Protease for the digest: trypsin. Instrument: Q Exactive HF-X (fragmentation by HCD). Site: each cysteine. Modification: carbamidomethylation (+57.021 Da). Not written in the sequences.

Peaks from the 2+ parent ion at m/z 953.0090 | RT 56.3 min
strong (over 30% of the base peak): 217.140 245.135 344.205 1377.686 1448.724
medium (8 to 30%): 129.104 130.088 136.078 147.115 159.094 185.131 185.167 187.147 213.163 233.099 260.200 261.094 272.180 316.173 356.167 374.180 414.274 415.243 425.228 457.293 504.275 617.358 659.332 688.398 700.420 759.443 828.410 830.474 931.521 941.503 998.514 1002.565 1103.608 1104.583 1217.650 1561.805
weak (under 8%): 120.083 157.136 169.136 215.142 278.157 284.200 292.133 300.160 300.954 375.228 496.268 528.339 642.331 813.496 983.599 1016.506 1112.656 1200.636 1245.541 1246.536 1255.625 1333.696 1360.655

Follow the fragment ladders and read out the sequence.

Precursor at m/z 953.0090 and 2+, hence neutral mass 1904.003 Da.

The y ladder begins at 19.018 (water plus a proton) and is read from the C-terminus:
y1 147.115: +128.097 = K
y2 260.200: +113.085 = L/I
y3 375.228: +115.028 = D
y4 504.275: +129.047 = E
y5 617.358: +113.083 = L/I
y6 688.398: +71.040 = A
y8 830.474: +142.076 = possibly A + A
y9 931.521: +101.047 = T
y10 1002.565: +71.044 = A
y11 1103.608: +101.043 = T
y12 1217.650: +114.042 = N
y13 1377.686: +160.036 = C(+57.02)
y14 1448.724: +71.038 = A
y15 1561.805: +113.081 = L/I
Step from the final y ion to the whole peptide (MH+): 343.21 = a gap (residues unknown)

b-ion series, N-terminus onward, starting at 1.007 (a proton):
b2 245.135: +244.128 = maybe F + P, or L/I + M; order not shown
b3 344.205: +99.070 = V
b4 457.293: +113.088 = L/I

Reading, N- to C-terminus: [244.128]VLACNTAT[142.076]ALEDLK (unresolved stretches are given as masses). Read L as L or I.

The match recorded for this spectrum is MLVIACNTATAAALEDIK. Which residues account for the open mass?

- ML: calculated 244.125, observed 244.128
- AA: calculated 142.074, observed 142.076
The peptide's calculated mass is 1903.975 Da.

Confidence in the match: 99%
Peak assignments: [(147.115, "y1"), (260.200, "y2"), (375.228, "y3"), (504.275, "y4"), (617.358, "y5"), (688.398, "y6"), (830.474, "y8"), (931.521, "y9"), (1002.565, "y10"), (1103.608, "y11"), (1217.650, "y12"), (1377.686, "y13"), (1448.724, "y14"), (1561.805, "y15"), (245.135, "b2"), (344.205, "b3"), (457.293, "b4"), (129.104, "y1-18"), (130.088, "y1-17"), (1200.636, "y12-17"), (1360.655, "y13-17"), (217.140, "a2"), (157.136, "internal IA-28"), (185.131, "internal IA"), (185.167, "internal LV-28"), (213.163, "internal LV"), (284.200, "internal VIA")]